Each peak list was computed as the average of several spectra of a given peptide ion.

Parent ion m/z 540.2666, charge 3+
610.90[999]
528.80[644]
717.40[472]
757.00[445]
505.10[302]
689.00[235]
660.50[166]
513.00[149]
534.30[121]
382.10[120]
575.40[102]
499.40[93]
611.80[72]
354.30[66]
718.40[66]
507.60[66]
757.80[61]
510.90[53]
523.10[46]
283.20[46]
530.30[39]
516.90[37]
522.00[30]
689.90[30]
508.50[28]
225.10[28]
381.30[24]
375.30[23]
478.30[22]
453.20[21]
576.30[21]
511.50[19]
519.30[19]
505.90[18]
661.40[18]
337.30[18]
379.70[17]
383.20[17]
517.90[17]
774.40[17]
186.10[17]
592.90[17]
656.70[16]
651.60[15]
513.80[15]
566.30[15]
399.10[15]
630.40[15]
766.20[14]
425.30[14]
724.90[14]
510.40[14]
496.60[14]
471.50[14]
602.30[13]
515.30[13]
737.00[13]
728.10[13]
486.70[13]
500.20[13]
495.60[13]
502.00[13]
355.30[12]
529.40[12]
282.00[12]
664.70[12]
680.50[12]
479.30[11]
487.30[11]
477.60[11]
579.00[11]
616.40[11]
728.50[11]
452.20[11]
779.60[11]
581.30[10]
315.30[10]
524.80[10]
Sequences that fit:
* ANGGVAEM[Oxidation]DKINQQK, confident
PTMs: oxidation on M8 | Calculated monoisotopic mass: 1617.7781 Da | Backbone bonds with an ion: 5 of 14 | Protein match: Phosphoserine aminotransferase (serC, P23721) | Protein positions: 258-272
Identified fragments: 575.40 = y9^2+ | 610.90 = y10^2+ | 660.50 = y11^2+ | 689.00 = y12^2+ | 717.40 = y13^2+ | 499.40 = y4-18 | 225.10 = b3-18 | 283.20 = b4-17 | 381.30 = b5-18 | 382.10 = b5-17 | 453.20 = b6-17 | 534.30 = parent-18^3+ | 383.20 = b5-17 iso1 | 500.20 = y4-18 iso1

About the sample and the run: Source species: Escherichia coli. The fragmentation method was CID. Expect fragment mass errors of up to 0.5 m/z.